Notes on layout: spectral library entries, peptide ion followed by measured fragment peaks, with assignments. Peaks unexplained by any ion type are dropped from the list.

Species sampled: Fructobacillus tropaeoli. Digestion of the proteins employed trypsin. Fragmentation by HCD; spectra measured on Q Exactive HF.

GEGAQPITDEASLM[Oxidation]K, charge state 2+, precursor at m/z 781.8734
MZ=70.0657 | i=18 | ann=imm. P
MZ=84.0450 | i=15 | ann=imm. E-H2O
MZ=84.0812 | i=8 | ann=imm. K-NH3
MZ=86.0970 | i=37 | ann=imm. L/I
MZ=101.0713 | i=82 | ann=imm. Q
MZ=102.0556 | i=6 | ann=imm. E
MZ=129.1022 | i=21 | ann=y1-H2O
MZ=130.0861 | i=9 | ann=y1-NH3
MZ=147.1129 | i=18 | ann=y1
MZ=159.0764 | i=23 | ann=a2
MZ=169.0608 | i=6 | ann=b2-H2O
MZ=187.0714 | i=76 | ann=b2
MZ=226.0823 | i=4 | ann=b3-H2O
MZ=230.1503 | i=6 | ann=y2-CH4SO
MZ=240.0975 | i=7 | ann=internal-EGA-H2O
MZ=244.0926 | i=100 | ann=b3
MZ=257.1241 | i=42 | ann=internal-GAQ
MZ=258.1070 | i=5 | ann=internal-EGA
MZ=287.1344 | i=73 | ann=a4
MZ=294.1478 | i=22 | ann=y2
MZ=294.1811 | i=6 | ann=internal-PIT-H2O
MZ=297.1188 | i=16 | ann=b4-H2O
MZ=312.1915 | i=6 | ann=internal-PIT
MZ=315.1293 | i=90 | ann=b4
MZ=346.1271 | i=5 | ann=internal-TDE
MZ=407.2324 | i=9 | ann=y3
MZ=415.1921 | i=10 | ann=a5
MZ=425.1781 | i=32 | ann=b5-H2O
MZ=426.1620 | i=14 | ann=b5-NH3
MZ=427.2183 | i=12 | ann=internal-PITD
MZ=430.2635 | i=12 | ann=y4-CH4SO
MZ=443.1881 | i=22 | ann=b5
MZ=494.2630 | i=17 | ann=y4
MZ=501.3059 | i=4 | ann=y5-CH4SO
MZ=540.2371 | i=3 | ann=b6
MZ=556.2607 | i=4 | ann=internal-PITDE
MZ=565.2999 | i=9 | ann=y5
MZ=615.8041 | i=5 | ann=y11-H2O 2+
MZ=694.3391 | i=5 | ann=y6
MZ=846.4163 | i=4 | ann=y8-CH4SO
Est. probability: 99%